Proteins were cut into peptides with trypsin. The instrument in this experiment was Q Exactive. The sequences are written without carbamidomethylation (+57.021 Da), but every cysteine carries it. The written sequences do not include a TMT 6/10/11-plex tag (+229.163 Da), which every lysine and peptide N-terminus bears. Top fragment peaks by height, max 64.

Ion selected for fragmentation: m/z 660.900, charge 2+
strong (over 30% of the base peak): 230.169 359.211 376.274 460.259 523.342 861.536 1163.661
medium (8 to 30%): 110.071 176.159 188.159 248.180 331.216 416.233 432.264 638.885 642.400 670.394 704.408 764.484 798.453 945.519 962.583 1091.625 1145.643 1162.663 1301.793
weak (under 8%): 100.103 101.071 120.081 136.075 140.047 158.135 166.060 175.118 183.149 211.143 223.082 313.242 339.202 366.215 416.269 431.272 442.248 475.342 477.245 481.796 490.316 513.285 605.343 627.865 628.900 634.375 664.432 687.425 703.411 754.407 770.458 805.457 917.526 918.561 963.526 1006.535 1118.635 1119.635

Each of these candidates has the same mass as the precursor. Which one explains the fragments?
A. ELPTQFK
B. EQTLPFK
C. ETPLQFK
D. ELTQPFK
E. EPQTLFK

Answer: C

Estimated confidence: firm
What each peak is: 230.169 (tag ion), 861.536 (y5), 359.211 (b1), 460.259 (b2), 376.274 (y1), 523.342 (y2), 798.453 (b5), 962.583 (y6), 331.216 (a1), 432.264 (a2), 670.394 (b4), 945.519 (b6), 764.484 (y4), 642.400 (a4), 339.202 (PLQ internal), 634.375 (y3-NH3), 770.458 (a5), 183.149 (PL-CO internal), 120.081 (F immonium), 442.248 (b2-H2O), 211.143 (PL internal), 917.526 (a6), 431.272 (y5²⁺), 101.071 (Q immonium), 481.796 (y6²⁺)